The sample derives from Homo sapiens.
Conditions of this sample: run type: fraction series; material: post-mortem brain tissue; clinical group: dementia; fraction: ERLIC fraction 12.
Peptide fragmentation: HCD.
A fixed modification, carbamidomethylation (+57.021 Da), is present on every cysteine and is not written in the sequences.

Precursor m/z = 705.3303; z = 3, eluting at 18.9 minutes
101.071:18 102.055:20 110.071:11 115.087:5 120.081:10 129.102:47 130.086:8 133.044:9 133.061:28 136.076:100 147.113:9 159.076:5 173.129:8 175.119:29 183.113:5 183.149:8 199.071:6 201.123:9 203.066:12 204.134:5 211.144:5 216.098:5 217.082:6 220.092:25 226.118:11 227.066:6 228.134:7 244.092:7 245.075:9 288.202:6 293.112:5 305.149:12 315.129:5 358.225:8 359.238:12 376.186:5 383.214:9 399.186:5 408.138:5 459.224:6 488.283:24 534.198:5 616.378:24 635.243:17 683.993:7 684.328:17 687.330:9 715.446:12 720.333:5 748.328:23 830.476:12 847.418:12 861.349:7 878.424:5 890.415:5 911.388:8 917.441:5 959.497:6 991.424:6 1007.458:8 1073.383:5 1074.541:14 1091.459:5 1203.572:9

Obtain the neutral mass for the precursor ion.
2112.969 Da, calculated as (m/z − 1.00728) × 3.

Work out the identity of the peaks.
175.119 is y1 +R, 288.202 is y2 +I, 359.238 is y3 +A, 488.283 is y4 +E, 616.378 is y5 +K, 715.446 is y6 +V, 358.225 is y6²⁺, 830.476 is y7 +D, 1074.541 is y9 +DE, 1203.572 is y10 +E, 534.198 is b4, 635.243 is b5 +T, 748.328 is b6 +I, 911.388 is b7 +Y, 684.328 is b6-CH4SO, 1091.459 is b9-CH4SO, 720.333 is a6, 683.993 is p-CH4SO³⁺, 199.071 is internal-DT-H2O, 217.082 is internal-DT, 227.066 is internal-ED-H2O, 245.075 is internal-ED, 293.112 is internal-YE, 408.138 is internal-YED, 102.055 is imm E, 136.076 is imm Y

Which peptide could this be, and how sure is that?
M(ox)RDDTIYEDEDVKEAIR (confidence 99%)

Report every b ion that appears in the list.
b4, b5, b6 and b7.

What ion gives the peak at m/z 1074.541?
The annotation at m/z 1074.541 is y9, which stands for the last 9 residues (DEDVKEAIR), charge 1+.